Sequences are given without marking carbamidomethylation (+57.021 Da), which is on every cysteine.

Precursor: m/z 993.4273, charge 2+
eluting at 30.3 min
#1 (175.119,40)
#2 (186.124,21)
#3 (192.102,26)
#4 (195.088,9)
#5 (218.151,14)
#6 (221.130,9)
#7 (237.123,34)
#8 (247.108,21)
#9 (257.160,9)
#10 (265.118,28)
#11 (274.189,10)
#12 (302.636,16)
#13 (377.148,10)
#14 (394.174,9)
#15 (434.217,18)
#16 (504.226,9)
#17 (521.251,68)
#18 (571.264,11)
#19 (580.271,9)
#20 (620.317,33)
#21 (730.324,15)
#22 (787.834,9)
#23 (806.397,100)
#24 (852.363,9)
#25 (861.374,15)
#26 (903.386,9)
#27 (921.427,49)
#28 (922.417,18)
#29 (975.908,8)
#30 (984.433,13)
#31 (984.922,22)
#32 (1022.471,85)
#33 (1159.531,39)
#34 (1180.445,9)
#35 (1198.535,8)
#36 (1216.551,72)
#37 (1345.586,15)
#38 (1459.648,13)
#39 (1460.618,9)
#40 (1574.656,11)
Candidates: {"YTFDNEGHTDWVSCVR": "99%"}
Formula: C86H120N24O29S; Calculated mass: 1984.8374 Da; Backbone bonds with an ion: 14 of 15; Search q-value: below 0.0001; Taxon: Echinococcus multilocularis; Observed mass: 1984.840 Da
Assigned peaks: y6 = 806.397, y8 = 1022.471, y10 = 1216.551, y4 = 521.251, y7 = 921.427, y1 = 175.119, y9 = 1159.531, a2 = 237.123, y5 = 620.317, b2 = 265.118, p-NH3++ = 984.922, b2-H2O = 247.108, y3 = 434.217, y14++ = 861.374, y12++ = 730.324, y11 = 1345.586, y12 = 1459.648, y13 = 1574.656, y9-H2O++ = 571.264, internal-FDN = 377.148, y2 = 274.189, b3-H2O = 394.174, internal-GH = 195.088, y14-H2O++ = 852.363, b10 = 1180.445, y15-NH3++ = 903.386, y4-NH3 = 504.226, y2-NH3 = 257.160, y13++ = 787.834, y9++ = 580.271, y10-H2O = 1198.535

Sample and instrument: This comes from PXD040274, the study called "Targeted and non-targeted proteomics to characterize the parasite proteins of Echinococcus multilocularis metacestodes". The sample was obtained from Echinococcus multilocularis. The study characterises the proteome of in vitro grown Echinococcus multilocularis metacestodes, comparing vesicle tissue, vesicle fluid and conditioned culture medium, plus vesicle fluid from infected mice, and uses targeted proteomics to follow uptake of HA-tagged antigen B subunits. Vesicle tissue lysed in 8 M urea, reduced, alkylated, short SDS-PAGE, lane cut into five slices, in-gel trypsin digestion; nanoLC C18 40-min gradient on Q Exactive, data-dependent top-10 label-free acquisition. Conditions of this sample: material: metacestode vesicle tissue; method: nanoLC C18, Q Exactive, data-dependent label-free. For digestion, trypsin was used. Dissociation method: HCD.